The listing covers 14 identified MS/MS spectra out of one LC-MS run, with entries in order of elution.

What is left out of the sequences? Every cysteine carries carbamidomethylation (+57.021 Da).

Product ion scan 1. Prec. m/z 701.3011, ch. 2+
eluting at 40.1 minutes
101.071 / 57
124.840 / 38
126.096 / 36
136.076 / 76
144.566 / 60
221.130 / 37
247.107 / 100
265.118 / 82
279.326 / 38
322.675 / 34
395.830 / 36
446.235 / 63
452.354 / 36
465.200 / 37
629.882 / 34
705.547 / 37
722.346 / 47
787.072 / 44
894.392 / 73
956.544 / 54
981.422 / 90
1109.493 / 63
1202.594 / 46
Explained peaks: 446.235 -> y4 | 722.346 -> y6 +FE | 894.392 -> y8 +GD | 981.422 -> y9 +S | 1109.493 -> y10 +Q | 265.118 -> a2 | 101.071 -> immonium Q | 136.076 -> immonium Y
Candidate peptides:
1. EYQSGDFEAAER (probable, 90%)
PTMs: none | Matched intensity: 45% | Measured neutral mass: 1400.588 Da

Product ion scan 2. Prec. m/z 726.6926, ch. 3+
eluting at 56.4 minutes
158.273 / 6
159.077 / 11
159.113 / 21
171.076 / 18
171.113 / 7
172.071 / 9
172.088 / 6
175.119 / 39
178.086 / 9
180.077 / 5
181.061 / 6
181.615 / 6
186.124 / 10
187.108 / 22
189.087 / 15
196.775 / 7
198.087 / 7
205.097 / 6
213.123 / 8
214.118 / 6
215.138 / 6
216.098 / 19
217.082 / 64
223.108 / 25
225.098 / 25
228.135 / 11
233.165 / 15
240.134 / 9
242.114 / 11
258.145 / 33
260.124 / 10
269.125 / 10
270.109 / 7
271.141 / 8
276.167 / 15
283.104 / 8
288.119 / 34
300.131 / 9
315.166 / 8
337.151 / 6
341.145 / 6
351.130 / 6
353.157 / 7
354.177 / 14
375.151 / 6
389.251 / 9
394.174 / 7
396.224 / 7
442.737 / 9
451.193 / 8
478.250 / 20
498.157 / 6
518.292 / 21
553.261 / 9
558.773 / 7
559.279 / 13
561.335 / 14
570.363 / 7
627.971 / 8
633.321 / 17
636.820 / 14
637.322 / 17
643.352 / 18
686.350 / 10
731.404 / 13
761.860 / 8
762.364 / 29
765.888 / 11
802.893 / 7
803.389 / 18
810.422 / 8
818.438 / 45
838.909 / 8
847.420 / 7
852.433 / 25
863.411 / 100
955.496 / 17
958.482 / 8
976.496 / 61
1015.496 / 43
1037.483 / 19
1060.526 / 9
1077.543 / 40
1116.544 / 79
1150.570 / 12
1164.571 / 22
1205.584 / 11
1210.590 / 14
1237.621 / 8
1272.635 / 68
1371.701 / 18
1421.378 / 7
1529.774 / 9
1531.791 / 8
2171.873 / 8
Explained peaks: 175.119 -> y1 +R | 731.404 -> y6 | 818.438 -> y7 +S | 955.496 -> y8 +H | 478.250 -> y8^2+ | 1205.584 -> y10 +SY | 847.420 -> y14^2+ | 1060.526 -> b9 | 838.909 -> y14-NH3^2+ | 233.165 -> a2
Candidate peptides:
1. FLSHQVFNSYHSETNIVR (probable, 90%)
PTMs: none | Matched intensity: 12% | Measured neutral mass: 2177.056 Da

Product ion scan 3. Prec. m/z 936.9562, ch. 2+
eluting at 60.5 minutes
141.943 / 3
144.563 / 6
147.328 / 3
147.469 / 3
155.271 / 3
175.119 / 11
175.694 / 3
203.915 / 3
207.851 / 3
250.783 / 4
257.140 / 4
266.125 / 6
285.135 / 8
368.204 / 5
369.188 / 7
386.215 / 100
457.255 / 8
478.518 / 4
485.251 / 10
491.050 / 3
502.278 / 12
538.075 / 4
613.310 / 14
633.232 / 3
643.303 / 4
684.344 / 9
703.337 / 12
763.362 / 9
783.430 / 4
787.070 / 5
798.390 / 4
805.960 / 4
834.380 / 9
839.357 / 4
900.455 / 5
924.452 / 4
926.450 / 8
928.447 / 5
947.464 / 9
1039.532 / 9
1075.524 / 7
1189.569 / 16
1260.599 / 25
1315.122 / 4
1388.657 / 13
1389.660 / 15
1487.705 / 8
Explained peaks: 175.119 -> y1 +R | 386.215 -> y3 +PN | 703.337 -> y6 +TTD | 834.380 -> y7 +M | 947.464 -> y8 +L | 1075.524 -> y9 +Q | 1189.569 -> y10 +N | 1260.599 -> y11 +A | 1388.657 -> y12 +Q | 763.362 -> y13^2+ +H | 485.251 -> b4 | 613.310 -> b5 +Q | 684.344 -> b6 +A | 798.390 -> b7 +N | 926.450 -> b8 +Q | 1039.532 -> b9 +L | 1487.705 -> b13 | 368.204 -> y3-H2O | 369.188 -> y3-NH3 | 457.255 -> a4 | 928.447 -> parent-NH3^2+ | 257.140 -> FH-CO internal | 266.125 -> HQ internal | 285.135 -> FH internal | 1389.660 -> y12 13C
Candidate peptides:
1. LSFHQANQLMTTDPNR (secure, 99%)
PTMs: none | Matched intensity: 78% | Measured neutral mass: 1871.898 Da

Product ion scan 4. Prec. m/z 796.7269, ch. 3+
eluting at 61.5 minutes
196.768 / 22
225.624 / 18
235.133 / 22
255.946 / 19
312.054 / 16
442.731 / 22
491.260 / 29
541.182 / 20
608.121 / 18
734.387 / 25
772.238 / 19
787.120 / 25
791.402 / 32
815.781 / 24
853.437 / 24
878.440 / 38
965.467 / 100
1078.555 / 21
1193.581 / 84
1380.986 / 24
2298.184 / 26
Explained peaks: 491.260 -> y4 | 734.387 -> y7 +SGV | 791.402 -> y8 +G | 878.440 -> y9 +S | 965.467 -> y10 +S | 1078.555 -> y11 +I | 1193.581 -> y12 +D | 853.437 -> b8
Candidate peptides:
1. TPVKEPNSENVDISSGSGVTGWK (probable, 90%)
PTMs: none | Matched intensity: 56% | Measured neutral mass: 2387.159 Da

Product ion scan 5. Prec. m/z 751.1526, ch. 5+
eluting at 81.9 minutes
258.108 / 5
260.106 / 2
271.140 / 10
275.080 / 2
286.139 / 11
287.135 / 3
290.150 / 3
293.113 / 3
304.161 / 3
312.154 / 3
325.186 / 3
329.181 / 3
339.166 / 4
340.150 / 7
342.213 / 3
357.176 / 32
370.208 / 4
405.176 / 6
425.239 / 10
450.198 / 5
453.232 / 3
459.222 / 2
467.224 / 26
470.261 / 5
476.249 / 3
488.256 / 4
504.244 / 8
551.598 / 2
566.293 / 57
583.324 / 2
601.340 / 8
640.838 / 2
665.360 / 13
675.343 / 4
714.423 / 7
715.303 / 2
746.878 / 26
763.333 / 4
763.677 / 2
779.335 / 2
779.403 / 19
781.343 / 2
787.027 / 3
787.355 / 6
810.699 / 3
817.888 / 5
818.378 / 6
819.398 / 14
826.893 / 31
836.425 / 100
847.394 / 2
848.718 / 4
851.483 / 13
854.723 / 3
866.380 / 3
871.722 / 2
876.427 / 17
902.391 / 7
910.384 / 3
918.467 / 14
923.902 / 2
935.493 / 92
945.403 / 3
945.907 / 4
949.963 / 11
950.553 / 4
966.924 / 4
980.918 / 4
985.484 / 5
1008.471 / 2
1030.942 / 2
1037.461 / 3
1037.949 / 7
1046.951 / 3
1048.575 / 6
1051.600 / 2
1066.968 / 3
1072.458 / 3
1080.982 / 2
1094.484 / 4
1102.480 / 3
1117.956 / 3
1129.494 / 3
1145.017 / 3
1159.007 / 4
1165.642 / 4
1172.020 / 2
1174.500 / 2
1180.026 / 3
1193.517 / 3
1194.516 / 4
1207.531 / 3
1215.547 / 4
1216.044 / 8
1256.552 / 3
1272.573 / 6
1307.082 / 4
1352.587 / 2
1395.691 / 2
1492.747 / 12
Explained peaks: 304.161 -> y2 +ER | 467.224 -> y3 +Y | 566.293 -> y4 +V | 665.360 -> y5 +V | 779.403 -> y6 +N | 836.425 -> y7 +G | 935.493 -> y8 +V | 1048.575 -> y9 +I | 357.176 -> b3 +LNE | 470.261 -> b4 +L | 1256.552 -> b10 | 1180.026 -> b19^2+ | 787.027 -> b19^3+ | 1215.547 -> b20^2+ +A | 810.699 -> b20^3+ | 1272.573 -> b21^2+ +N | 848.718 -> b21^3+ | 1352.587 -> b22^2+ +C | 287.135 -> y2-NH3 | 450.198 -> y3-NH3 | 819.398 -> y7-NH3 | 918.467 -> y8-NH3 | 339.166 -> b3-H2O | 340.150 -> b3-NH3 | 453.232 -> b4-NH3 | 329.181 -> a3 | 258.108 -> EQ internal | 271.140 -> QAA internal | 275.080 -> NC internal | 293.113 -> YE internal | 370.208 -> VGNV internal | 476.249 -> NVVY internal | 787.355 -> b19^3+ 13C | 1216.044 -> b20^2+ 13C
Candidate peptides:
1. LNELNDEQYHIMHQHQEQAANCIVGNVVYER (secure, 99%)
PTMs: only the fixed ones | Matched intensity: 59% | Measured neutral mass: 3750.727 Da

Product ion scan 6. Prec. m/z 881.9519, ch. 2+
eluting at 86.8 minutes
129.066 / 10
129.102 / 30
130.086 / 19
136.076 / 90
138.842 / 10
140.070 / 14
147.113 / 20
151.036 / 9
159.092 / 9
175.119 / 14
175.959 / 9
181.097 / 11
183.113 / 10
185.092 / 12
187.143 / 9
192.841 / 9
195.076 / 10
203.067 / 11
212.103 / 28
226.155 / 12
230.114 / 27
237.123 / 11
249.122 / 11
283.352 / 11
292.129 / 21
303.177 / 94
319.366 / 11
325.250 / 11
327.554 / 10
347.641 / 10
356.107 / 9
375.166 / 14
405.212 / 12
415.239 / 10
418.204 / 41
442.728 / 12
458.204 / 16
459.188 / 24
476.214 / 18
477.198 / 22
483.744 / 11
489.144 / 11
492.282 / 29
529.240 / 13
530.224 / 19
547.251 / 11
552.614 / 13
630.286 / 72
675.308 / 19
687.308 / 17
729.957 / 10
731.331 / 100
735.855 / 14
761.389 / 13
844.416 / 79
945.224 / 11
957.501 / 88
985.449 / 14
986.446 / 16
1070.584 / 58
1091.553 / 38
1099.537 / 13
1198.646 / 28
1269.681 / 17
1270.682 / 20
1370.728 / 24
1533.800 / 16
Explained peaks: 175.119 -> y1 +R | 303.177 -> y2 +Q | 418.204 -> y3 +D | 630.286 -> y5 +PD | 731.331 -> y6 +T | 844.416 -> y7 +I | 957.501 -> y8 +L | 1070.584 -> y9 +L | 1198.646 -> y10 +Q | 1269.681 -> y11 +A | 1370.728 -> y12 +T | 1533.800 -> y13 +Y | 230.114 -> b2 +QT | 212.103 -> b2-H2O | 375.166 -> b3-H2O | 476.214 -> b4-H2O | 477.198 -> b4-NH3 | 547.251 -> b5-H2O | 675.308 -> b6-H2O | 136.076 -> immonium Y | 1270.682 -> y11 13C
Candidate peptides:
1. QTYTAQLLITPDDQR (secure, 99%)
PTMs: none | Matched intensity: 58% | Measured neutral mass: 1761.889 Da

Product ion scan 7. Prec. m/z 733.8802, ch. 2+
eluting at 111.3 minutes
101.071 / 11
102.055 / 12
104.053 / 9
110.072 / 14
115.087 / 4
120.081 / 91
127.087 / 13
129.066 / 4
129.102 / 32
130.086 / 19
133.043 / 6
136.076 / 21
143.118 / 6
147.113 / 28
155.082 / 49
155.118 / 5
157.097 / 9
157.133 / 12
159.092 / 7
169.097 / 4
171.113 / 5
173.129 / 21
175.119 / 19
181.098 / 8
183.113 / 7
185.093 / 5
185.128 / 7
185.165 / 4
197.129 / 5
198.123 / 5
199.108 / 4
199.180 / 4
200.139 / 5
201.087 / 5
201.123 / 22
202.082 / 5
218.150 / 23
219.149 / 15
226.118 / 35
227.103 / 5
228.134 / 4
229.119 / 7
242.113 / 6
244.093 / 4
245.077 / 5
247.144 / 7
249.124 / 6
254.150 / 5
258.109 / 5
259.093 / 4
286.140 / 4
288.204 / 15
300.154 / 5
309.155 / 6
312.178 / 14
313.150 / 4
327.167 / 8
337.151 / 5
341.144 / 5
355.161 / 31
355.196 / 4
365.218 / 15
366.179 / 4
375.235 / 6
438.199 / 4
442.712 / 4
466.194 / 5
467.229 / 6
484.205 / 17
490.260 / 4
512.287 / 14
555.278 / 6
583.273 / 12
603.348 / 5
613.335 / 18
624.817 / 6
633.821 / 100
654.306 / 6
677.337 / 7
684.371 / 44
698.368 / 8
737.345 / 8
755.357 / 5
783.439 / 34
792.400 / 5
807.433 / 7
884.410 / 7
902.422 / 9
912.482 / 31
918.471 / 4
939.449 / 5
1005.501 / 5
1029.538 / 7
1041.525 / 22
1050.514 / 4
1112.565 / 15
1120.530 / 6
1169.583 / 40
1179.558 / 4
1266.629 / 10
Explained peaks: 147.113 -> y1 +K | 218.150 -> y2 +A | 365.218 -> y3 +F | 512.287 -> y4 +F | 613.335 -> y5 +T | 684.371 -> y6 +A | 783.439 -> y7 +V | 912.482 -> y8 +E | 1041.525 -> y9 +E | 1112.565 -> y10 +A | 1169.583 -> y11 +G | 1266.629 -> y12 +P | 633.821 -> y12^2+ | 677.337 -> y13^2+ +S | 201.123 -> b2 +LS | 355.196 -> b4 +PG | 555.278 -> b6 +AE | 129.102 -> y1-H2O | 130.086 -> y1-NH3 | 200.139 -> y2-H2O | 624.817 -> y12-H2O^2+ | 183.113 -> b2-H2O | 173.129 -> a2 | 101.071 -> GA-CO internal | 127.087 -> PG-CO internal | 129.066 -> GA internal | 143.118 -> VA-CO internal | 155.082 -> PG internal | 157.097 -> SP-CO internal | 171.113 -> VA internal | 185.093 -> SP internal | 201.087 -> AE internal | 226.118 -> PGA internal | 229.119 -> EV internal | 242.113 -> SPG internal | 249.124 -> TF internal | 258.109 -> GAE internal | 259.093 -> EE internal | 300.154 -> EVA internal | 313.150 -> SPGA internal | 355.161 -> PGAE internal | 366.179 -> FFA internal | 467.229 -> ATFF internal | 484.205 -> PGAEE internal | 583.273 -> PGAEEV internal | 102.055 -> immonium E | 120.081 -> immonium F
Candidate peptides:
1. LSPGAEEVATFFAK (secure, 99%)
PTMs: none | Matched intensity: 71% | Measured neutral mass: 1465.746 Da

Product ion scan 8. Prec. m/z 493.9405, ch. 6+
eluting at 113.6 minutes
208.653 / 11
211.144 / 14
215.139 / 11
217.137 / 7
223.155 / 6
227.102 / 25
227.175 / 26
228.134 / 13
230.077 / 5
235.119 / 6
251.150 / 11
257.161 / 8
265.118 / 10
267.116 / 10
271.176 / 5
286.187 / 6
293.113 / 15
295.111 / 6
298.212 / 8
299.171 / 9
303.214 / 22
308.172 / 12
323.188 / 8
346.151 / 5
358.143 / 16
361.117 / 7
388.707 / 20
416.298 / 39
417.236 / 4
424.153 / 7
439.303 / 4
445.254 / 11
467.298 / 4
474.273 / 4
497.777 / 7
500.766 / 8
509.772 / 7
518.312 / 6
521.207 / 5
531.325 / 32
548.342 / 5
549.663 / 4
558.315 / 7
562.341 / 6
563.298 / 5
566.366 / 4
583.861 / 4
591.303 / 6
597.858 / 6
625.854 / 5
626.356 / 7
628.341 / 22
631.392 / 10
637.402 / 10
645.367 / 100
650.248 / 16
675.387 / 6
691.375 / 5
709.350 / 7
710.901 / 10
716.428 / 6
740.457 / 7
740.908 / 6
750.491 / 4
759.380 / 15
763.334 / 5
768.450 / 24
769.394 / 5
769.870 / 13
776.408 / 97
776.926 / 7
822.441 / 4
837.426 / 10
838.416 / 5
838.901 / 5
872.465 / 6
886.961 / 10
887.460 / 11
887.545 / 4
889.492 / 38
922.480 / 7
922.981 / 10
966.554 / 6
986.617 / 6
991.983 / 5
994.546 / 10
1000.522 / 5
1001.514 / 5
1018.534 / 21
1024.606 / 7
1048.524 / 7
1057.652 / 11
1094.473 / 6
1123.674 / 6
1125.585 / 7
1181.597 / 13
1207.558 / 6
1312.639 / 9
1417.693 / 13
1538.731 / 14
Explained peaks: 303.214 -> y2 +KR | 416.298 -> y3 +I | 208.653 -> y3^2+ | 531.325 -> y4 +D | 645.367 -> y5 +N | 323.188 -> y5^2+ | 776.408 -> y6 +M | 388.707 -> y6^2+ | 889.492 -> y7 +I | 445.254 -> y7^2+ | 1018.534 -> y8 +E | 509.772 -> y8^2+ | 1181.597 -> y9 +Y | 591.303 -> y9^2+ | 1312.639 -> y10 +M | 1538.731 -> y12 +PE | 769.870 -> y12^2+ | 991.983 -> y16^2+ | 1048.524 -> y17^2+ +I | 769.394 -> y19^3+ +PI | 227.175 -> b2 +IL | 298.212 -> b3 +A | 750.491 -> b8 | 549.663 -> b16^3+ | 286.187 -> y2-NH3 | 257.161 -> y4-H2O^2+ | 628.341 -> y5-NH3 | 759.380 -> y6-NH3 | 872.465 -> y7-NH3 | 1000.522 -> y8-H2O | 1001.514 -> y8-NH3 | 500.766 -> y8-H2O^2+ | 211.144 -> PI internal | 223.155 -> HL-CO internal | 227.102 -> PE internal | 228.134 -> AVG internal | 230.077 -> ND internal | 235.119 -> HP internal | 251.150 -> HL internal | 265.118 -> YE-CO internal | 267.116 -> MY-CO internal | 293.113 -> YE internal | 295.111 -> MY internal | 299.171 -> AVGA internal | 308.172 -> IGH internal | 358.143 -> PEM internal | 361.117 -> MND internal | 424.153 -> EMY internal | 518.312 -> PIIGH internal | 521.207 -> PEMY internal | 631.392 -> PIIGHL internal | 650.248 -> PEMYE internal | 763.334 -> PEMYEI internal
Candidate peptides:
1. ILAVGAKPIIGHLHPEMYEIMNDIKR (secure, 99%)
PTMs: none | Matched intensity: 71% | Measured neutral mass: 2957.599 Da

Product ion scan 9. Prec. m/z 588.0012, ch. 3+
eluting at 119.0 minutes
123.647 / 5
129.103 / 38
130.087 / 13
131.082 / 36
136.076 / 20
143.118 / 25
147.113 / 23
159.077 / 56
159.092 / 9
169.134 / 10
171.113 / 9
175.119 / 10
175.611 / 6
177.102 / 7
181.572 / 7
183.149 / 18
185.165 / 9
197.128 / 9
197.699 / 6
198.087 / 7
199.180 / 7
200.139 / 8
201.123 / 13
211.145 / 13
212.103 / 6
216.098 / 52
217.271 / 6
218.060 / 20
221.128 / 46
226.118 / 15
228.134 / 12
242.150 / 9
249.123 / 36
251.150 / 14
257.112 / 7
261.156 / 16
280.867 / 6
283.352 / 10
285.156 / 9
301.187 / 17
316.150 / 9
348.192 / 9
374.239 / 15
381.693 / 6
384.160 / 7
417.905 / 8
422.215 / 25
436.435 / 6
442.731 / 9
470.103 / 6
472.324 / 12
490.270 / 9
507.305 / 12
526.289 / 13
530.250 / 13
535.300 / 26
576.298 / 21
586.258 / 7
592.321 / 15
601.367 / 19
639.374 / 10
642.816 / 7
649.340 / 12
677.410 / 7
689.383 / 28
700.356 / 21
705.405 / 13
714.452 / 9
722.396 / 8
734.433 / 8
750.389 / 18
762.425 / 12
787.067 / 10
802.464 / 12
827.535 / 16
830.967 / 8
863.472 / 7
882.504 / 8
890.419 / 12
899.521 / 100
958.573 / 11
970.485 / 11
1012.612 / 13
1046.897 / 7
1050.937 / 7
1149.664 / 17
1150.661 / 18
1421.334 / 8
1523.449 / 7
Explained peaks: 147.113 -> y1 +K | 261.156 -> y2 +N | 131.082 -> y2^2+ | 374.239 -> y3 +L | 576.298 -> y5 +SD | 689.383 -> y6 +L | 802.464 -> y7 +L | 899.521 -> y8 +P | 1012.612 -> y9 +I | 1149.664 -> y10 +H | 830.967 -> y16^2+ | 159.077 -> b2 +TG | 216.098 -> b3 +G | 750.389 -> b8 | 863.472 -> b9 +I | 129.103 -> y1-H2O | 130.087 -> y1-NH3 | 198.087 -> b3-H2O | 722.396 -> a8 | 228.134 -> GGL internal | 285.156 -> LGN internal | 316.150 -> LSD internal | 422.215 -> GNIH internal | 526.289 -> PLLSD internal | 639.374 -> PLLSDL internal | 1150.661 -> y10 13C
Candidate peptides:
1. TGGLGNIHIPLLSDLNK (secure, 99%)
PTMs: none | Matched intensity: 44% | Measured neutral mass: 1760.982 Da

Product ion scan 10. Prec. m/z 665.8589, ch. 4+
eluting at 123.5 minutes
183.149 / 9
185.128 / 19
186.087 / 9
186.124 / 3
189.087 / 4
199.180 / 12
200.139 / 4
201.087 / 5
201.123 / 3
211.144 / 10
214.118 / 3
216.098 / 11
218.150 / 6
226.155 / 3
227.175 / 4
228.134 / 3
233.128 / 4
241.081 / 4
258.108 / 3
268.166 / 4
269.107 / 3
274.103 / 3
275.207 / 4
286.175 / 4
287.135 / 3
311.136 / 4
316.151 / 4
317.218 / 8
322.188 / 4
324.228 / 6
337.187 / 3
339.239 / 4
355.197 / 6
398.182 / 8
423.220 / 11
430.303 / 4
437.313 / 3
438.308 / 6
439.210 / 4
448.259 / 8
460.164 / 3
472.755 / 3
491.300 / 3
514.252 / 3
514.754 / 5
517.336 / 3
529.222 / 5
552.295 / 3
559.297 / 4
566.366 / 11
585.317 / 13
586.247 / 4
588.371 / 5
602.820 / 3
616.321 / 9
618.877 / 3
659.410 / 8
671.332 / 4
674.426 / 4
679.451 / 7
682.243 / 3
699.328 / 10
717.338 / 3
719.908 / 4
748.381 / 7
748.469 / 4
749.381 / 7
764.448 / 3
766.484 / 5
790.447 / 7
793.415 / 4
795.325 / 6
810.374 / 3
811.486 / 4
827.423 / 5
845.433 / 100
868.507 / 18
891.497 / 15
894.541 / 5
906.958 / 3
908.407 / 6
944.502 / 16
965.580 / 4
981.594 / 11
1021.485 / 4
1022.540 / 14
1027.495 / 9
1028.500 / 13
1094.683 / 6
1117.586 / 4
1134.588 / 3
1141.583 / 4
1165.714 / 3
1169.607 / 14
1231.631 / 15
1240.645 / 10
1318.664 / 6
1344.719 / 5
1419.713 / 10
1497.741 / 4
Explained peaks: 317.218 -> y3 +GLK | 448.259 -> y4 +M | 585.317 -> y5 +H | 748.381 -> y6 +Y | 845.433 -> y7 +P | 423.220 -> y7^2+ | 944.502 -> y8 +V | 472.755 -> y8^2+ | 185.128 -> b2 +AL | 286.175 -> b3 +T | 268.166 -> b3-H2O | 355.197 -> b4-H2O | 793.415 -> b15-H2O^2+ | 322.188 -> LHA internal | 324.228 -> PLL internal | 398.182 -> PYH internal | 437.313 -> PLLI internal | 439.210 -> HMGL internal | 529.222 -> PYHM internal | 586.247 -> PYHMG internal | 699.328 -> PYHMGL internal
Candidate peptides:
1. ALTSPLLILHAEDDNIVPYHMGLK (probable, 90%)
PTMs: none | Matched intensity: 35% | Measured neutral mass: 2659.406 Da

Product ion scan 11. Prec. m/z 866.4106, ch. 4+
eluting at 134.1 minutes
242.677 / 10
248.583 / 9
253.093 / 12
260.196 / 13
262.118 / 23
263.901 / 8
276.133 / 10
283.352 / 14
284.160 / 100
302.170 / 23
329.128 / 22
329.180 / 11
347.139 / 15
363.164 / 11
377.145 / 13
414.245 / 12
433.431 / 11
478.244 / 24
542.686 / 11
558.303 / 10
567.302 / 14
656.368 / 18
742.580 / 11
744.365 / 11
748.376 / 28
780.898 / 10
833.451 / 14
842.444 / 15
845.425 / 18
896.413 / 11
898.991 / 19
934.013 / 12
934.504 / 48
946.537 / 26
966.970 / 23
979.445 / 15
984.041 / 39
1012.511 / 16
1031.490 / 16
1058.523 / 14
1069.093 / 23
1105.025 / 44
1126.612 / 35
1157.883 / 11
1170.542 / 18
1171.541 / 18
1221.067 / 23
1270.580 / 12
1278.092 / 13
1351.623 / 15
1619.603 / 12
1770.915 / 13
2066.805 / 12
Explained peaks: 780.898 -> y13^2+ | 845.425 -> y14^2+ +E | 966.970 -> y16^2+ +NE | 1031.490 -> y17^2+ +E | 1105.025 -> y18^2+ +F | 1170.542 -> y19^2+ +M | 1221.067 -> y20^2+ +T | 1278.092 -> y21^2+ +N | 1351.623 -> y22^2+ +F | 302.170 -> b3 +STL | 284.160 -> b3-H2O | 744.365 -> b7-NH3 | 329.128 -> MNT-H2O internal | 329.180 -> NTL internal | 347.139 -> MNT internal | 363.164 -> FNT internal
Candidate peptides:
1. STLMNTLFNTMFENEEASHYQNGVYLRPR (probable, 90%)
PTMs: none | Matched intensity: 38% | Measured neutral mass: 3461.613 Da

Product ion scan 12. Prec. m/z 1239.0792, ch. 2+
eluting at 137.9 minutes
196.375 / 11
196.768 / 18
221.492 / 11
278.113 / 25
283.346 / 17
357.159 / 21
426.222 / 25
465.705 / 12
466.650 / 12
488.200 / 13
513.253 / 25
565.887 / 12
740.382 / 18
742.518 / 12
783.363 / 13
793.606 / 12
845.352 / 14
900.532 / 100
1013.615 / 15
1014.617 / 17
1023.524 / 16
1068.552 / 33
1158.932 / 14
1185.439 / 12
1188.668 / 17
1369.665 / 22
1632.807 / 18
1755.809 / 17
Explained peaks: 426.222 -> y3 +HNR | 513.253 -> y4 +S | 740.382 -> y6 +NI | 1068.552 -> y9 +SLQ | 1369.665 -> y11 +WD | 1755.809 -> y14 +EQE | 278.113 -> b2 +YN
Candidate peptides:
1. YNLSMLEQEWDSLQNISHNR (probable, 90%)
PTMs: none | Matched intensity: 30% | Measured neutral mass: 2476.144 Da

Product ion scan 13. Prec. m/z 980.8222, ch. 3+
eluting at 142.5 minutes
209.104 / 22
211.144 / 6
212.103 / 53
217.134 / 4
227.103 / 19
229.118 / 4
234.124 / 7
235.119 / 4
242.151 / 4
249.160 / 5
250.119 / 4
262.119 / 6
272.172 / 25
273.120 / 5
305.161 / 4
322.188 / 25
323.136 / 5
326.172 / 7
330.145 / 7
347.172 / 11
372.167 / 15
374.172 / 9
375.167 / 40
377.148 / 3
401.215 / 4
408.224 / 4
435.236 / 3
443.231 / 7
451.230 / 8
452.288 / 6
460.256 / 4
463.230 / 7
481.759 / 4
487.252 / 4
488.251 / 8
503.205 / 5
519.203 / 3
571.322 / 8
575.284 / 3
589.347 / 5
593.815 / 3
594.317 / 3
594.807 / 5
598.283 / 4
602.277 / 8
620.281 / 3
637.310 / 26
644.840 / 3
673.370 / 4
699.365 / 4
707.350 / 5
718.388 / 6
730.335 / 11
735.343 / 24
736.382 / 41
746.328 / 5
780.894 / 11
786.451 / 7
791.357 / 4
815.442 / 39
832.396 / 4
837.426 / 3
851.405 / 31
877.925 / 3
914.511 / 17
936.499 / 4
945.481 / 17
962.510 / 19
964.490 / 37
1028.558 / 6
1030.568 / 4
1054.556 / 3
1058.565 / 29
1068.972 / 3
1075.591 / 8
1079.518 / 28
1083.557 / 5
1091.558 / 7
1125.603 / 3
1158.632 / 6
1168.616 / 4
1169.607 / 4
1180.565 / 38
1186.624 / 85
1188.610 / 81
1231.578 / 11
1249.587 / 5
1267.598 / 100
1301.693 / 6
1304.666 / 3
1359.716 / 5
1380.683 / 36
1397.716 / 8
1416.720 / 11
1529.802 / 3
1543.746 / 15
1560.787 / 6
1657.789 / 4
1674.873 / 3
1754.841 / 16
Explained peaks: 322.188 -> y2 +FR | 451.230 -> y3 +E | 637.310 -> y4 +W | 736.382 -> y5 +V | 851.405 -> y6 +D | 964.490 -> y7 +I | 1079.518 -> y8 +D | 1180.565 -> y9 +T | 1267.598 -> y10 +S | 1380.683 -> y11 +L | 1543.746 -> y12 +Y | 1657.789 -> y13 +N | 1754.841 -> y14 +P | 877.925 -> y14^2+ | 273.120 -> b3 +SAN | 598.283 -> b6 +PLD | 735.343 -> b7 +H | 832.396 -> b8 +P | 945.481 -> b9 +I | 1058.565 -> b10 +L | 1186.624 -> b11 +Q | 593.815 -> b11^2+ | 1397.716 -> b13 +PN | 699.365 -> b13^2+ | 1560.787 -> b14 +Y | 780.894 -> b14^2+ | 305.161 -> y2-NH3 | 620.281 -> y4-NH3 | 1249.587 -> y10-H2O | 1168.616 -> b11-H2O | 1169.607 -> b11-NH3 | 707.350 -> a7 | 1030.568 -> a10 | 1158.632 -> a11 | 211.144 -> PL internal | 212.103 -> NP internal | 229.118 -> LD internal | 235.119 -> HP internal | 242.151 -> LQ internal | 326.172 -> PLD internal | 375.167 -> PNY internal | 452.288 -> PILQ internal | 463.230 -> PLDH internal | 488.251 -> PNYL internal | 575.284 -> PNYLS internal | 673.370 -> PLDHPI internal | 594.317 -> b11^2+ 13C
Candidate peptides:
1. SANPLDHPILQPNYLSTDIDVWEFR (secure, 99%)
PTMs: none | Matched intensity: 62% | Measured neutral mass: 2939.445 Da
Likely also present: AHYM[Oxidation]VQPLAFHTPDCNCQGFIDLPEFPFGLEPR (4+, m/z 980.70): 209.104 -> b2 | 272.172 -> y2 | 372.167 -> b3 | 401.215 -> y3 | 519.203 -> b4 | 571.322 -> y5 | 718.388 -> y6 | 746.328 -> b6 | 815.442 -> y7 | 962.510 -> y8 | 1091.558 -> y9 | 1188.610 -> y10 | 1301.693 -> y11 | 1416.720 -> y12 | 1529.802 -> y13

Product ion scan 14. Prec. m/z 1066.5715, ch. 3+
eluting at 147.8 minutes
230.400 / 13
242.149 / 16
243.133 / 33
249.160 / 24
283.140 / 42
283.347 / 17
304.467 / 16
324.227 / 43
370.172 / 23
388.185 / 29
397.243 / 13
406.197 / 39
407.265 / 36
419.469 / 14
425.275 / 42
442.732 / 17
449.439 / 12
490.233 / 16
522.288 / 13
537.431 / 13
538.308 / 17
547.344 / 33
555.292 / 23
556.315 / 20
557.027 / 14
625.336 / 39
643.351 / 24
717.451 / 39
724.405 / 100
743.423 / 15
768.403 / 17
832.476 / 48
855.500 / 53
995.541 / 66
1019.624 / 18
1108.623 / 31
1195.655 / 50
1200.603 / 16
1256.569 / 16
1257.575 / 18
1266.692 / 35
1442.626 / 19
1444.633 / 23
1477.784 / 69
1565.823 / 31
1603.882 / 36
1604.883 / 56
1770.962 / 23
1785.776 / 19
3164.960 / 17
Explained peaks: 547.344 -> y5 | 717.451 -> y7 +AV | 832.476 -> y8 +D | 995.541 -> y9 +Y | 1108.623 -> y10 +L | 1195.655 -> y11 +S | 1266.692 -> y12 +A | 1477.784 -> y14 +PN | 243.133 -> b2 +EL | 406.197 -> b3 +Y | 625.336 -> y12-NH3^2+ | 388.185 -> b3-H2O | 283.140 -> PNA internal | 370.172 -> SPNA internal | 397.243 -> PLVS internal
Candidate peptides:
1. ELYLQDSFKPLVSISPNASLYDAVSSLLK (probable, 90%)
PTMs: none | Matched intensity: 40% | Measured neutral mass: 3196.693 Da

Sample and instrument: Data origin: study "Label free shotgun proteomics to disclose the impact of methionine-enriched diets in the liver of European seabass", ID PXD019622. The origin of the sample is Dicentrarchus labrax. Proteins were proteolysed with trypsin. Mass spectrometer used: Q Exactive.